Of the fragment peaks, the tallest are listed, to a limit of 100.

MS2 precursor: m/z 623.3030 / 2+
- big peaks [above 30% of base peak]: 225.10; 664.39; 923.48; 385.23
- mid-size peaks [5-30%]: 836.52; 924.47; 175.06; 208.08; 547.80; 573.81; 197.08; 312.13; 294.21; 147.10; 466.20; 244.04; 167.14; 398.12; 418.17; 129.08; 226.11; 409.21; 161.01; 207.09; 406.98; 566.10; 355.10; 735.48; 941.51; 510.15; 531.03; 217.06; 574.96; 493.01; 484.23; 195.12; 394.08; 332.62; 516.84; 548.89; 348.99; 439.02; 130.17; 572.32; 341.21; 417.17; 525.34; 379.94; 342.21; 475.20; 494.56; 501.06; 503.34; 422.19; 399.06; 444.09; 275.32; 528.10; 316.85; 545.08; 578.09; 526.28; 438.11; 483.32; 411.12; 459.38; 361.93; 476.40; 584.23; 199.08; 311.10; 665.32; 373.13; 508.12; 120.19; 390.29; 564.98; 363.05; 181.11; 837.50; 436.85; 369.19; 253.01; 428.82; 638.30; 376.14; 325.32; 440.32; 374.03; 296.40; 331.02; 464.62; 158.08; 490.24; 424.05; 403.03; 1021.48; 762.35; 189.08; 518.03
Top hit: SHSTAPLS(+79.97)PLR (99%)
Molecular formula: C50H85N16O19P; Precursor mass error: -0.0 ppm; Matched intensity: 35%; Protein: Rap guanine nucleotide exchange factor 3 (Rapgef3, Q8VCC8); Organism: Mus musculus; Measured neutral mass: 1244.591 Da
Fragment assignments: 158.08 -> y1-NH3 | 175.06 -> y1 | 197.08 -> a2 | 207.09 -> b2-H2O | 225.10 -> b2 | 294.21 -> b3-H2O | 312.13 -> b3 | 385.23 -> y3 | 466.20 -> b5-H2O | 484.23 -> b5 | 664.39 -> y6-H3PO4 | 735.48 -> y7-H3PO4 | 762.35 -> y6 | 836.52 -> y8-H3PO4 | 837.50 -> y8-H3PO4 iso1 | 923.48 -> y9-H3PO4 | 924.47 -> y9-H3PO4 iso1 | 1021.48 -> y9

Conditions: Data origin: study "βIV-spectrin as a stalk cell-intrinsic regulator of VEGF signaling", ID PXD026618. The sample under study is from Mus musculus. The study asks how the cytoskeletal protein betaIV-spectrin regulates sprouting angiogenesis and VEGF receptor 2 signaling. Proteomes and phosphoproteomes of control and betaIV-spectrin knockdown (shRNA) mouse embryonic endothelial cells were compared by label-free LC-MS/MS. Conditions of this sample: material: endothelial cells; extract: phosphopeptide enrichment, Fe-NTA. The instrument in this experiment was Orbitrap Fusion Lumos. Fragment masses are of low resolution, good to about 0.5 m/z.